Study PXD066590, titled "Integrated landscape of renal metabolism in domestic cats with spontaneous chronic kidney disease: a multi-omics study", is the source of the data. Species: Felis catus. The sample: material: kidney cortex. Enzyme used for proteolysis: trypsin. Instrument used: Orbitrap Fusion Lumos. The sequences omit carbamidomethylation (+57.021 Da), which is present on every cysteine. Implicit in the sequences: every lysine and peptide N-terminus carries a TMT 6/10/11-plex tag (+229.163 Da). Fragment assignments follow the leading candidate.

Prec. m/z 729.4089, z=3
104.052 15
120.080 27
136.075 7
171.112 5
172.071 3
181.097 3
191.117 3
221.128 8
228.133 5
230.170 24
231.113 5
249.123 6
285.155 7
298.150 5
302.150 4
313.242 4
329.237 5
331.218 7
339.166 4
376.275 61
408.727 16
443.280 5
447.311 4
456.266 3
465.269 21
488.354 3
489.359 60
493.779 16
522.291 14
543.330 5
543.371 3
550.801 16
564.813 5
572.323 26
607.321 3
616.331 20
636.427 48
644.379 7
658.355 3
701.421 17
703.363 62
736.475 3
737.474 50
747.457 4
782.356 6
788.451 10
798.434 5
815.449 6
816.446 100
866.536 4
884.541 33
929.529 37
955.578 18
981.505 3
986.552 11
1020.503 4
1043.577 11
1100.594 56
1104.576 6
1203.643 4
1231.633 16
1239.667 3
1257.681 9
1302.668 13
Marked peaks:
y1: 376.275
y2: 489.359
y3: 636.427
y4: 737.474
y5: 884.541
y6: 955.578
y10: 1257.681
b1: 329.237
b2: 443.280
b3: 572.323
b4: 703.363
b5: 816.446
b6: 929.529
b7: 986.552
b8: 1043.577
b9: 1100.594
b10: 1231.633
b11: 1302.668
y5-H2O: 866.536
y10-H2O: 1239.667
b5-H2O: 798.434
a5: 788.451
a10: 1203.643
internal-IG: 171.112
internal-GGG: 172.071
internal-FT-CO: 221.128
internal-IGG: 228.133
internal-FT-H2O: 231.113
internal-FT: 249.123
internal-IGGG: 285.155
imm M: 104.052
imm F: 120.080
tag ion: 230.170
Proposed peptide: VNEMIIGGGMAFTFLK (prob. 0.99)
Calculated mass: 2185.2045 Da | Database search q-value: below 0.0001 | Source protein: Phosphoglycerate kinase (PGK1, A0ABI7VS88) | Protein's organism: Felis catus